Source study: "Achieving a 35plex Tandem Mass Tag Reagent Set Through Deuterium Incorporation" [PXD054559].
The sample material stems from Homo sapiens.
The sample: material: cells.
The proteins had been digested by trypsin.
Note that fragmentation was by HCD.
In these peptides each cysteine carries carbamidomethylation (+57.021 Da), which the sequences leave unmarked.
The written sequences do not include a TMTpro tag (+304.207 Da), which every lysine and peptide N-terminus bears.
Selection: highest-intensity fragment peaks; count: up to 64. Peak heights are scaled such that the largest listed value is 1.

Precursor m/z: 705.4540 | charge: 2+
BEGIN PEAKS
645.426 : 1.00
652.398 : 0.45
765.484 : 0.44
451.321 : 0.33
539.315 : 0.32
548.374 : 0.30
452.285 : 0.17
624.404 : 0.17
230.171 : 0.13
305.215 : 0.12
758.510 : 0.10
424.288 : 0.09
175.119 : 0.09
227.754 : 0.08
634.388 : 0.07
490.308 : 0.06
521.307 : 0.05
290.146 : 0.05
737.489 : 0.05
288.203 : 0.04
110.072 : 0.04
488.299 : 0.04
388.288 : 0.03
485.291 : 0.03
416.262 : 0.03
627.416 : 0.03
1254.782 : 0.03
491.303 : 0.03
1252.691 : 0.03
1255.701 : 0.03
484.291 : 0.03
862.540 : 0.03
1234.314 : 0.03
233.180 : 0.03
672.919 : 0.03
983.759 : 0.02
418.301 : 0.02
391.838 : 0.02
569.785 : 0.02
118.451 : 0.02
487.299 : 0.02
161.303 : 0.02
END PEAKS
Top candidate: FSILPPK
Est. probability: 99%
Modifications: only the fixed ones | Formula: C56[13C]14H114N10[15N]4O15 | Calculated mass: 1408.8939 Da | Precursor mass error: -0.3 ppm | Intensity explained: 79% | Backbone bonds with an ion: 6 of 6 | Protein: Rap guanine nucleotide exchange factor 6 (RAPGEF6, Q8TEU7) | Residues: 685-691
Interpreted peaks:
BEGIN PEAKS
645.426 : 1.00 <y3>
652.398 : 0.45 <b3>
765.484 : 0.44 <b4>
451.321 : 0.33 <y1>
539.315 : 0.32 <b2>
548.374 : 0.30 <y2>
452.285 : 0.17 <b1>
624.404 : 0.17 <a3>
230.171 : 0.13 <?>
305.215 : 0.12 <tag ion>
758.510 : 0.10 <y4>
424.288 : 0.09 <a1>
175.119 : 0.09 <?>
227.754 : 0.08 <?>
634.388 : 0.07 <b3-H2O>
490.308 : 0.06 <?>
521.307 : 0.05 <b2-H2O>
290.146 : 0.05 <?>
737.489 : 0.05 <a4>
288.203 : 0.04 <?>
110.072 : 0.04 <?>
488.299 : 0.04 <?>
388.288 : 0.03 <?>
485.291 : 0.03 <?>
416.262 : 0.03 <?>
627.416 : 0.03 <y3-H2O>
1254.782 : 0.03 <?>
491.303 : 0.03 <?>
1252.691 : 0.03 <?>
1255.701 : 0.03 <?>
484.291 : 0.03 <?>
862.540 : 0.03 <b5>
1234.314 : 0.03 <?>
233.180 : 0.03 <?>
672.919 : 0.03 <?>
983.759 : 0.02 <?>
418.301 : 0.02 <?>
391.838 : 0.02 <?>
569.785 : 0.02 <?>
118.451 : 0.02 <?>
487.299 : 0.02 <?>
161.303 : 0.02 <?>
END PEAKS